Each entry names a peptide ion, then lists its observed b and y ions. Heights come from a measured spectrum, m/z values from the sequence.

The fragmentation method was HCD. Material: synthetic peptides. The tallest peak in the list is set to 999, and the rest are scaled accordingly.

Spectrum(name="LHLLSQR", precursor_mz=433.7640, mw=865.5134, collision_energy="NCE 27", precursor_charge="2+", msms={
    616.378: (999, "y5"),
    377.222: (709, "y6++"),
    251.150: (589, "b2"),
    503.294: (320, "y4"),
    364.234: (180, "b3"),
    390.210: (140, "y3"),
    175.119: (60, "y1"),
    753.437: (50, "y6"),
    252.150: (40, "y4++"),
    303.178: (40, "y2"),
    477.318: (20, "b4")
})

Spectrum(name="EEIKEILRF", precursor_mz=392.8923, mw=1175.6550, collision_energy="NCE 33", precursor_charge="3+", msms={
    435.271: (999, "y3"),
    677.398: (490, "y5"),
    548.355: (360, "y4"),
    322.187: (280, "y2"),
    403.250: (130, "y6++"),
    805.493: (80, "y6"),
    166.086: (40, "y1"),
    506.295: (30, "b8++"),
    259.092: (20, "b2"),
    629.314: (10, "b5")
})

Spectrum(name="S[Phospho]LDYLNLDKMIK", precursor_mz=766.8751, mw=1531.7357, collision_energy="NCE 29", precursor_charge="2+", msms={
    861.486: (999, "y7"),
    569.320: (659, "y9++"),
    974.570: (599, "y8"),
    626.834: (569, "y10++"),
    1137.634: (509, "y9"),
    147.113: (480, "y1"),
    396.117: (300, "b3"),
    519.332: (280, "y4"),
    634.359: (250, "y5"),
    260.197: (230, "y2"),
    747.443: (230, "y6"),
    1252.661: (220, "y10"),
    281.090: (190, "b2"),
    391.237: (190, "y3"),
    683.376: (140, "y11++"),
    1386.637: (120, "b11"),
    1273.553: (110, "b10"),
    899.391: (100, "b7"),
    559.180: (70, "b4")
})

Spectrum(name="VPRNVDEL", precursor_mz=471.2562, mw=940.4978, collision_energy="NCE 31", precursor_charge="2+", msms={
    681.368: (999, "b6"),
    810.410: (669, "b7"),
    842.437: (619, "y7"),
    132.102: (450, "y1"),
    197.128: (200, "b2"),
    341.188: (150, "b6++"),
    467.272: (150, "b4"),
    566.341: (120, "b5"),
    745.384: (70, "y6"),
    421.722: (60, "y7++")
})

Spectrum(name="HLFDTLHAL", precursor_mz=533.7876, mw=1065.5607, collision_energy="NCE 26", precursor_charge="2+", msms={
    432.722: (999, "b7++"),
    468.240: (589, "b8++"),
    251.150: (569, "b2"),
    816.425: (509, "y7"),
    727.377: (350, "b6"),
    340.198: (190, "y3"),
    929.509: (170, "y8"),
    614.293: (100, "b5"),
    513.246: (90, "b4"),
    132.102: (60, "y1"),
    669.357: (60, "y6"),
    864.436: (60, "b7"),
    203.139: (50, "y2"),
    554.330: (50, "y5")
})

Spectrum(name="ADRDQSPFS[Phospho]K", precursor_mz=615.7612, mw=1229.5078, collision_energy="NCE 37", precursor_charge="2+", msms={
    673.290: (999, "b6"),
    458.199: (250, "b4"),
    586.258: (230, "b5"),
    917.411: (170, "b8"),
    147.113: (160, "y1"),
    343.172: (60, "b3"),
    187.071: (50, "b2"),
    337.149: (50, "b6++"),
    459.209: (40, "b8++")
})

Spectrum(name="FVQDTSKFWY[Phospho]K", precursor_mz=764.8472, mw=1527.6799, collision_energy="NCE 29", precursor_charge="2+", msms={
    1154.492: (999, "y8"),
    390.142: (919, "y2"),
    691.313: (849, "y10++"),
    723.290: (679, "y4"),
    247.144: (629, "b2"),
    1039.465: (619, "y7"),
    641.779: (589, "y9++"),
    576.222: (559, "y3"),
    938.417: (529, "y6"),
    375.203: (260, "b3"),
    851.385: (240, "y5"),
    1282.550: (230, "y9"),
    147.113: (220, "y1"),
    953.473: (200, "b8"),
    1139.552: (190, "b9"),
    490.230: (170, "b4"),
    1382.582: (150, "b10"),
    591.277: (110, "b5"),
    806.404: (100, "b7"),
    520.236: (90, "y7++"),
    577.750: (90, "y8++"),
    678.309: (60, "b6")
})

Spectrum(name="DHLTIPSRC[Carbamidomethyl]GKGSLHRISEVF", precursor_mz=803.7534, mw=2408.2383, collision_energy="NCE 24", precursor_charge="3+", msms={
    915.476: (999, "y16++"),
    1022.541: (999, "y18++"),
    1079.083: (768, "y19++"),
    253.093: (692, "b2"),
    366.177: (423, "b3"),
    972.018: (346, "y17++"),
    467.225: (154, "b4"),
    166.086: (77, "y1"),
    580.309: (77, "b5"),
    633.325: (38, "b11++"),
    761.893: (38, "b14++"),
    1122.587: (38, "b20++")
})

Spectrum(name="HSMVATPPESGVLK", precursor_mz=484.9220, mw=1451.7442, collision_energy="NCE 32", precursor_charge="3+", msms={
    729.414: (999, "y7"),
    455.207: (320, "b4"),
    526.244: (200, "b5"),
    503.319: (170, "y5"),
    225.098: (160, "b2"),
    627.292: (160, "b6"),
    356.139: (150, "b3"),
    632.361: (120, "y6"),
    147.113: (110, "y1"),
    260.197: (90, "y2"),
    413.737: (40, "y8++"),
    416.287: (40, "y4"),
    365.211: (30, "y7++"),
    359.265: (20, "y3"),
    826.467: (20, "y8"),
    724.345: (10, "b7")
})

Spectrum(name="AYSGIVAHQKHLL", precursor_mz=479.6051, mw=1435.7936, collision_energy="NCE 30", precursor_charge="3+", msms={
    601.854: (999, "y11++"),
    235.108: (200, "b2"),
    558.338: (200, "y10++"),
    473.285: (150, "y8++"),
    382.245: (140, "y3"),
    683.385: (140, "y12++"),
    846.494: (120, "y7"),
    775.457: (110, "y6"),
    245.186: (90, "y2"),
    423.751: (80, "y7++"),
    132.102: (60, "y1"),
    945.563: (60, "y8"),
    388.232: (50, "y6++"),
    529.827: (50, "y9++"),
    510.340: (40, "y4"),
    638.398: (40, "y5"),
    322.140: (30, "b3")
})

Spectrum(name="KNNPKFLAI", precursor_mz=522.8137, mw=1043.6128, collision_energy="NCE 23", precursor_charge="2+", msms={
    457.266: (999, "b8++"),
    916.525: (589, "y8"),
    203.139: (519, "y2"),
    842.488: (460, "b7"),
    421.748: (370, "b7++"),
    688.439: (370, "y6"),
    357.188: (360, "b3"),
    132.102: (220, "y1"),
    582.336: (210, "b5"),
    913.525: (210, "b8"),
    802.482: (200, "y7"),
    729.404: (130, "b6"),
    243.145: (100, "b2"),
    316.223: (80, "y3"),
    463.292: (60, "y4"),
    454.241: (50, "b4"),
    591.386: (40, "y5"),
    365.206: (20, "b6++")
})

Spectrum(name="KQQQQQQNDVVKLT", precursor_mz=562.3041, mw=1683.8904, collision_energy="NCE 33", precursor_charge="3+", msms={
    361.245: (999, "y3"),
    385.219: (604, "b3"),
    460.313: (604, "y4"),
    513.278: (500, "b4"),
    321.172: (437, "b5++"),
    641.337: (437, "b5"),
    120.066: (375, "y1"),
    257.161: (312, "b2"),
    233.150: (271, "y2"),
    769.395: (229, "b6"),
    788.451: (229, "y7"),
    559.381: (208, "y5"),
    674.408: (208, "y6"),
    449.230: (146, "b7++"),
    563.765: (146, "b9++"),
    916.510: (83, "y8"),
    897.454: (62, "b7"),
    506.252: (42, "b8++"),
    783.423: (42, "b13++"),
    1126.524: (42, "b9"),
    613.300: (21, "b10++"),
    1011.497: (21, "b8"),
    1225.592: (21, "b10")
})